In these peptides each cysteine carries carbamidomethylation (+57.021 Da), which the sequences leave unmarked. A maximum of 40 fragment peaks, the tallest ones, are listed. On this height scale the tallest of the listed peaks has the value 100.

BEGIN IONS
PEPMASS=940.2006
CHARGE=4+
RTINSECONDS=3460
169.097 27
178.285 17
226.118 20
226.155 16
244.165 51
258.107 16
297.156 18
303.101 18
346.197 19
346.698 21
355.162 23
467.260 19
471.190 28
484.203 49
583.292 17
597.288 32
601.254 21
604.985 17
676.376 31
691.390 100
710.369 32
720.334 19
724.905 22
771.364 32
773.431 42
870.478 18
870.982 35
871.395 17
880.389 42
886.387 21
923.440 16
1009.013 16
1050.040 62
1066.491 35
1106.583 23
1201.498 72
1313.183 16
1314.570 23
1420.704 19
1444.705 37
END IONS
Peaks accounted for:
y_2: 244.165
y_7: 880.389
y_9: 1066.491
y_12: 1420.704
y_17(2+): 1009.013
b_5: 601.254
b_7: 771.364
b_8: 886.387
b_11: 1201.498
b_12: 1314.570
b_16(2+): 871.395
y_2-H2O: 226.155
GEA internal: 258.107
PEQ internal: 355.162
PEQE internal: 484.203
PEQEI internal: 597.288
PEQEIL internal: 710.369
Proposed sequence: EERGEAVDEGEIAENLPEQEILIQSVCETM[+15.9949]VPK [0.90]
Chemical formula: C157H257N41O61S2
Calculated monoisotopic mass: 3756.7710 Da
Mass error: +0.6 ppm
Explained intensity: 45%
Bond coverage: 10 of 32
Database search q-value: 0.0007
Neutral mass: 3756.773 Da
Residues the ladder does not order: E1-E5, A6-V7, E9-E11, A13-L16, P17-I21, L22-Q24, S25-V26, C27-V31, P32-K33

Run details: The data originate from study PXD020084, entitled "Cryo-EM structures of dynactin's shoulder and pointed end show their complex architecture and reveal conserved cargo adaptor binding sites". Species sampled: Homo sapiens. Recorded for this sample: run type: fraction series; material: purified dynactin complex from brain; treatment: BS3 crosslinking; dose: 1.5 mM BS3; time: 2 hours crosslinking at 4 °C; extract: peptide size exclusion crosslink enrichment; fraction: SEC fraction 9. The protease used was trypsin. The mass spectrometer used for acquisition was Orbitrap Fusion Lumos.